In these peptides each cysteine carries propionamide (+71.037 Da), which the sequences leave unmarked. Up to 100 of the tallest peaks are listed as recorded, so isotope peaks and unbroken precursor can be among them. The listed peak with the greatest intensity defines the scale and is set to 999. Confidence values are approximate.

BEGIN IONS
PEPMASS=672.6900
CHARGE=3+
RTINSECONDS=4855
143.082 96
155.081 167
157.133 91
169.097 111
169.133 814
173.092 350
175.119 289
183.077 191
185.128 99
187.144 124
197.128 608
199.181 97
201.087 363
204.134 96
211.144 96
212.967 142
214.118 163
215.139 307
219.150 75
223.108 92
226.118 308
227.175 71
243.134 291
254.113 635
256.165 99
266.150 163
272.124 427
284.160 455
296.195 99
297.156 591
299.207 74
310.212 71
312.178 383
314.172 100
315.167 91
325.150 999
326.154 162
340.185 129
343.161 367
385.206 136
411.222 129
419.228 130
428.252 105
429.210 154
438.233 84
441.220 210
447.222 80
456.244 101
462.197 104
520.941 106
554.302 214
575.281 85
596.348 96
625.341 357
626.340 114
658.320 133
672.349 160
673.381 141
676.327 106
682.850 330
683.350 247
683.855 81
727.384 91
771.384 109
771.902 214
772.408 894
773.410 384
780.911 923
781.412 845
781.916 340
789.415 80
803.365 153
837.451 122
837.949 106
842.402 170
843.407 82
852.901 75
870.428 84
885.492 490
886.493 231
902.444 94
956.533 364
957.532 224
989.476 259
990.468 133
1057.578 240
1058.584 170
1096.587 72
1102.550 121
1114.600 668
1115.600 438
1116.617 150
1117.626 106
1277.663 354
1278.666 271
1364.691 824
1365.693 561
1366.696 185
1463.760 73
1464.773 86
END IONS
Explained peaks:
- 175.12: y1
- 312.18: y2
- 441.22: y3
- 554.30: y4
- 625.34: y5
- 772.41: y6
- 885.49: y7
- 956.53: y8
- 1057.58: y9
- 1114.60: y10
- 1277.66: y11
- 1364.69: y12
- 682.85: y12 2+
- 1463.76: y13
- 780.91: y14 2+
- 837.45: y15 2+
- 201.09: b2
- 272.12: b3
- 343.16: b4
- 456.24: b5
- 1096.59: y10-H2O
- 771.90: y14-H2O 2+
- 183.08: b2-H2O
- 254.11: b3-H2O
- 325.15: b4-H2O
- 438.23: b5-H2O
- 173.09: a2
- 315.17: a4
- 428.25: a5
- 143.08: int AA
- 157.13: int AL-CO
- 169.13: int PV-CO
- 185.13: int AL
- 197.13: int PV
- 211.14: int LP
- 214.12: int AAA
- 215.14: int LE-CO
- 243.13: int LE
- 256.17: int AAL
- 266.15: int PVS-H2O
- 284.16: int PVS
- 310.21: int LPV
- 314.17: int ALE
- 447.22: int PVSY
- 326.15: b4-H2O isotope
- 626.34: y5 isotope
- 683.35: y12 2+ isotope
- 683.86: y12 2+ 2nd isotope
- 773.41: y6 isotope
- 781.41: y14 2+ isotope
- 781.92: y14 2+ 2nd isotope
- 837.95: y15 2+ isotope
- 886.49: y7 isotope
- 957.53: y8 isotope
- 1058.58: y9 isotope
- 1115.60: y10 isotope
- 1278.67: y11 isotope
- 1365.69: y12 isotope
- 1366.70: y12 2nd isotope
- 1464.77: y13 isotope
Call: EAAALPVSYGTAIFALEHR (0.99)
Modified residues: none; Molecular formula: C92H142N24O27; Calculated mass: 2015.0476 Da; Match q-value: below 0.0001; Residues the ladder does not order: E1-A2

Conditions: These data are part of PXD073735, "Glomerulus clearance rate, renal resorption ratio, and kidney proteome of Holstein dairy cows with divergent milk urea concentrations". Derived from Bos taurus. Sample details: strain: German Holstein; material: kidney cortex and medulla; medium: total mixed ration, 15% crude protein. Proteins were digested with trypsin. Spectra from Q Exactive HF.